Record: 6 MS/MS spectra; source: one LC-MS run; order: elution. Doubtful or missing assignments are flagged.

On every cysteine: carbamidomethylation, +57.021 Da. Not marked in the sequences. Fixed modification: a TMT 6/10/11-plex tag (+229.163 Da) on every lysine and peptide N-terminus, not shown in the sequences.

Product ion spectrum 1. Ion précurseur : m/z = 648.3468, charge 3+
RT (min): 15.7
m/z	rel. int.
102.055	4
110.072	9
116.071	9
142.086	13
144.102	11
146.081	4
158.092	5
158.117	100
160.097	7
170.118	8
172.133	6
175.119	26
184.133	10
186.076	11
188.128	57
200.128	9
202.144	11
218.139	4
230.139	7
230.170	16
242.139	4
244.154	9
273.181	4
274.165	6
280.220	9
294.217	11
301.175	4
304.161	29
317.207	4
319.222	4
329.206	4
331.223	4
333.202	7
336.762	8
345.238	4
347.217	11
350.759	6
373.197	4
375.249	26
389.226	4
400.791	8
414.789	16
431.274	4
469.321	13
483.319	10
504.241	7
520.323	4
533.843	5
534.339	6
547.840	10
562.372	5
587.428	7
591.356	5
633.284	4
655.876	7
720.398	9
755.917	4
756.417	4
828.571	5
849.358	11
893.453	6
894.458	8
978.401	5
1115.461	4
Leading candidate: KIQHESEEAEER
Confidence: 75%
Next best: another sequence or form 25%
Observed mass: 1942.019 Da
What each peak is: 102.055 -> immonium E | 110.072 -> immonium H | 158.092 -> y1-NH3 | 175.119 -> y1 | 230.170 -> intact tag | 294.217 -> b1++ | 304.161 -> y2 | 350.759 -> b2++ | 414.789 -> b3++ | 483.319 -> b4++ | 504.241 -> y4 | 547.840 -> b5++ | 587.428 -> b1 | 591.356 -> b6++ | 633.284 -> y5 | 655.876 -> b7++ | 720.398 -> b8++ | 755.917 -> b9++ | 756.417 -> b9++ isotope | 828.571 -> b3 | 849.358 -> y7 | 978.401 -> y8 | 1115.461 -> y9

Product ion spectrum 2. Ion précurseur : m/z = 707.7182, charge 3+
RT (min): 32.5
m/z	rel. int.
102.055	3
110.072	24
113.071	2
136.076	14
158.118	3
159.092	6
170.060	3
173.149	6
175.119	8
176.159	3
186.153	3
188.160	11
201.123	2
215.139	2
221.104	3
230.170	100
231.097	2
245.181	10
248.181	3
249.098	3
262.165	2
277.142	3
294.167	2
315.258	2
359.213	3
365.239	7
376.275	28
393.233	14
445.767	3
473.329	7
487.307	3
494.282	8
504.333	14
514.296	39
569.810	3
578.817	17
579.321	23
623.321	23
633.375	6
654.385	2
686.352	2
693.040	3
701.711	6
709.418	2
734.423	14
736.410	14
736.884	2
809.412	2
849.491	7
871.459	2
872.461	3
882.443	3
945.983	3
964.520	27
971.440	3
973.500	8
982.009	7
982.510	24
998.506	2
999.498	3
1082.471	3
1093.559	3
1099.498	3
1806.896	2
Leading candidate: YTELLDEHRTEQK as its M+1 isotope
Confidence: 99%
Next best: none found
Modifications: only the fixed ones; Monoisotopic mass: 2119.1315 Da; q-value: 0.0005; Observed mass: 2120.133 Da (M+1 peak)
What each peak is: 102.055 -> immonium E | 110.072 -> immonium H | 136.076 -> immonium Y | 230.170 -> intact tag | 231.097 -> int(TE) | 294.167 -> int(HR) | 365.239 -> a1 | 376.275 -> y1 | 393.233 -> b1 | 445.767 -> y5++ | 487.307 -> y2-NH3 | 494.282 -> b2 | 504.333 -> y2 | 514.296 -> y6++ | 569.810 -> y7-H2O++ | 578.817 -> y7++ | 579.321 -> y7++ isotope | 623.321 -> b3 | 633.375 -> y3 | 701.711 -> p-NH3+++ | 734.423 -> y4 | 736.410 -> b4 | 849.491 -> b5 | 964.520 -> b6 | 1093.559 -> b7

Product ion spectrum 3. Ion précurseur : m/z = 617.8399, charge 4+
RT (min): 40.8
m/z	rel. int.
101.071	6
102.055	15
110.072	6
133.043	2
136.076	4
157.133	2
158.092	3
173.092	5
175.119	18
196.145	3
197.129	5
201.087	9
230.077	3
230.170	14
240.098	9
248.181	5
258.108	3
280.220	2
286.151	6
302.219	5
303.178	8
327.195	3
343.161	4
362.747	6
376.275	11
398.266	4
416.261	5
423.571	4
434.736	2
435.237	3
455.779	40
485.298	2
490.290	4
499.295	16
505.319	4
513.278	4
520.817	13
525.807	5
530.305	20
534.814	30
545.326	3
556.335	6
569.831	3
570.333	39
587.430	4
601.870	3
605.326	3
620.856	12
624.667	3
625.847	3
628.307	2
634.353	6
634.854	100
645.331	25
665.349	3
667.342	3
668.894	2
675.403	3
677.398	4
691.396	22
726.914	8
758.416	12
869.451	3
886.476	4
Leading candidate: KHADSAAELAEQIDNLQR as its M+1 isotope
Confidence: 99%
Next best: none found
Modifications: only the fixed ones; Monoisotopic mass: 2466.3232 Da; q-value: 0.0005; Observed mass: 2467.330 Da (M+1 peak)
What each peak is: 101.071 -> immonium Q | 102.055 -> immonium E | 110.072 -> immonium H | 158.092 -> y1-NH3 | 173.092 -> int(AE-CO) | 175.119 -> y1 | 201.087 -> int(AE) | 230.077 -> int(DN) | 230.170 -> intact tag | 240.098 -> int(EQ-H2O) | 258.108 -> int(EQ) | 286.151 -> y2-NH3 | 303.178 -> y2 | 343.161 -> int(IDN) | 362.747 -> b2++ | 398.266 -> b3++ | 416.261 -> y3 | 423.571 -> b8+++ | 434.736 -> y7-H2O++ | 435.237 -> y7-H2O++ isotope | 455.779 -> b4++ | 490.290 -> b5-H2O++ | 499.295 -> b5++ | 513.278 -> y4-NH3 | 525.807 -> b6-H2O++ | 530.305 -> y4 | 534.814 -> b6++ | 570.333 -> b7++ | 587.430 -> b1 | 625.847 -> b8-H2O++ | 628.307 -> y5-NH3 | 634.854 -> b8++ | 645.331 -> y5 | 691.396 -> b9++ | 726.914 -> b10++ | 758.416 -> y6 | 869.451 -> y7-NH3 | 886.476 -> y7

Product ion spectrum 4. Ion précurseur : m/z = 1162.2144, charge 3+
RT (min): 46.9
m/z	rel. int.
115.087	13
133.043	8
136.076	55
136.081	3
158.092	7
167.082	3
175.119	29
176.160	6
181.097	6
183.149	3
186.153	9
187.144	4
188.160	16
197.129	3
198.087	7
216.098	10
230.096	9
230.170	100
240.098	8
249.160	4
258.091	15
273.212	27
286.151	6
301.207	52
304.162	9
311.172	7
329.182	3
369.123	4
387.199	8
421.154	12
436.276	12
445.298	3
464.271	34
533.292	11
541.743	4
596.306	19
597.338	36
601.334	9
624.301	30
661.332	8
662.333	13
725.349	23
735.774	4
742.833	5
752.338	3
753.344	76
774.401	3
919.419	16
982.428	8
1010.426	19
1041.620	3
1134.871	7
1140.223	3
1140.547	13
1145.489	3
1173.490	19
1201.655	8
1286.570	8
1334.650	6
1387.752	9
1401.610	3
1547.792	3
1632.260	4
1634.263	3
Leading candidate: AYCEPCYINTLEQCSVCSKPIM[+15.9949]ER as its M+2 isotope
Confidence: 35%
Next best: AYCEPCYIN[+0.9840]TLEQCSVCSKPIM[+15.9949]ER as its M+1 isotope 35%; AYCEPCYINTLEQCSVCSKP[+15.9949]IMER as its M+2 isotope 15%; another sequence or form 15%
Observed mass: 3483.621 Da (M+2 peak)
What each peak is, assuming the first: 133.043 -> immonium C(cam) | 136.076 -> immonium Y | 158.092 -> y1-NH3 | 175.119 -> y1 | 198.087 -> int(NT-H2O) | 216.098 -> int(NT) | 230.096 -> int(PC-CO) | 230.170 -> intact tag | 258.091 -> int(PC) | 273.212 -> a1 | 286.151 -> y2-H2O | 301.207 -> b1 | 304.162 -> y2 | 311.172 -> int(INT-H2O) | 329.182 -> int(INT) | 387.199 -> y3-CH4SO | 421.154 -> int(PCY) | 436.276 -> a2 | 445.298 -> int(SK) | 464.271 -> b2 | 596.306 -> a3 | 597.338 -> y5-CH4SO | 624.301 -> b3 | 661.332 -> y5 | 662.333 -> y5 isotope | 725.349 -> a4 | 753.344 -> b4 | 982.428 -> a6 | 1010.426 -> b6 | 1041.620 -> y7-CH4SO | 1145.489 -> a7 | 1173.490 -> b7 | 1201.655 -> y8-CH4SO | 1286.570 -> b8 | 1387.752 -> y10-CH4SO | 1547.792 -> y11-CH4SO

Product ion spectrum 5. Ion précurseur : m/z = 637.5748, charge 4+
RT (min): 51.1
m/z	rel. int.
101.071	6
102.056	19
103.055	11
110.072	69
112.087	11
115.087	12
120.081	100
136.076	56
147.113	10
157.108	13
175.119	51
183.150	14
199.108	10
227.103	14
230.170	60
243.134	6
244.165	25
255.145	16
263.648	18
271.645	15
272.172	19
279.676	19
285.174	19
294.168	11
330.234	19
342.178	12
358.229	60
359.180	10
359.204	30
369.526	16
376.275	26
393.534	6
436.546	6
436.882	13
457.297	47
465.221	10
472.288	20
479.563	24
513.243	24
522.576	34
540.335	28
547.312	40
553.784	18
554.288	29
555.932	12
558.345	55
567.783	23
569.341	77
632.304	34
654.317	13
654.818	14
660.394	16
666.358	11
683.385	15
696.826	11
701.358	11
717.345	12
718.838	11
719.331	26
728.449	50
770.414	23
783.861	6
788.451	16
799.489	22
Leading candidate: QVTLGAFGHEEEVISNPLSPR with a calcium ion in place of two protons (+37.947 Da) (unlocalised)
Confidence: 90%
Next best: none found
Observed mass: 2546.270 Da
What each peak is: 101.071 -> immonium Q | 102.056 -> immonium E | 110.072 -> immonium H | 112.087 -> immonium R-NH3 | 120.081 -> immonium F | 157.108 -> y1-H2O | 175.119 -> y1 | 230.170 -> intact tag | 255.145 -> y2-NH3 | 272.172 -> y2 | 285.174 -> y5++ | 330.234 -> a1 | 342.178 -> y3-NH3 | 358.229 -> b1 | 359.204 -> y3 | 457.297 -> b2 | 472.288 -> y4 | 540.335 -> b3-H2O | 558.345 -> b3 | 569.341 -> y5 | 654.317 -> b10++ | 654.818 -> b10++ isotope | 666.358 -> y6-NH3 | 683.385 -> y6 | 718.838 -> b11++ | 728.449 -> b5 | 770.414 -> y7 | 799.489 -> b6

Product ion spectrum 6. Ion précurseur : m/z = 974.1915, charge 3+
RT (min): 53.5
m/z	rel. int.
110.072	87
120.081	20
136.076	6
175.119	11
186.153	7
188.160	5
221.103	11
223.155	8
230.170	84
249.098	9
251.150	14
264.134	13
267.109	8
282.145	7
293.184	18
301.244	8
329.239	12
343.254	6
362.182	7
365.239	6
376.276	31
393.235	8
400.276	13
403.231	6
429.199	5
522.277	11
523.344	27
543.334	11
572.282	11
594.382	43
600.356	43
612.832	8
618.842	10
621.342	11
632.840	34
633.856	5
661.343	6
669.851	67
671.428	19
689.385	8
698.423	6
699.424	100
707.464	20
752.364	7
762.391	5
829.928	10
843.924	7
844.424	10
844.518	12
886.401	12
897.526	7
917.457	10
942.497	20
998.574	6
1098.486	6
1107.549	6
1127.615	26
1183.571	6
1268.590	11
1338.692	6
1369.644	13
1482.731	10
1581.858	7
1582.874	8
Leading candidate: YETEKNN[+0.9840]GAGYFLEHLAFK as its M+1 isotope
Confidence: 80%
Next best: YETEKN[+0.9840]NGAGYFLEHLAFK as its M+1 isotope 10%
Observed mass: 2919.553 Da (M+1 peak)
What each peak is, assuming the first: 110.072 -> immonium H | 120.081 -> immonium F | 136.076 -> immonium Y | 230.170 -> intact tag | 365.239 -> a1 | 376.276 -> y1 | 393.235 -> b1 | 522.277 -> b2 | 523.344 -> y2 | 594.382 -> y3 | 661.343 -> b7-NH3++ | 669.851 -> b7++ | 707.464 -> y4 | 752.364 -> b4 | 762.391 -> b10++ | 843.924 -> b11++ | 844.424 -> b11++ isotope | 844.518 -> y5 | 917.457 -> b12++ | 1338.692 -> b7 | 1581.858 -> y12 | 1582.874 -> y12 isotope

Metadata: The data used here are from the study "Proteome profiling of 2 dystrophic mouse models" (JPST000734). Derived from Mus musculus. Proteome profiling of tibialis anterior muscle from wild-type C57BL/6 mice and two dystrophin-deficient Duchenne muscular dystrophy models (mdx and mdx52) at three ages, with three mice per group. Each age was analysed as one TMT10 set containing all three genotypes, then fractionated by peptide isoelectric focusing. Sample conditions: strain: C57BL/6 background; material: tibialis anterior muscle; health: mixed: healthy and Duchenne muscular dystrophy models; multiplexed genotypes: wild type, mdx, mdx52 (3 mice each); fraction: IEF fraction 68. Peptides were produced with trypsin as the protease. Peptides were fragmented with HCD and the spectra were recorded on Q Exactive.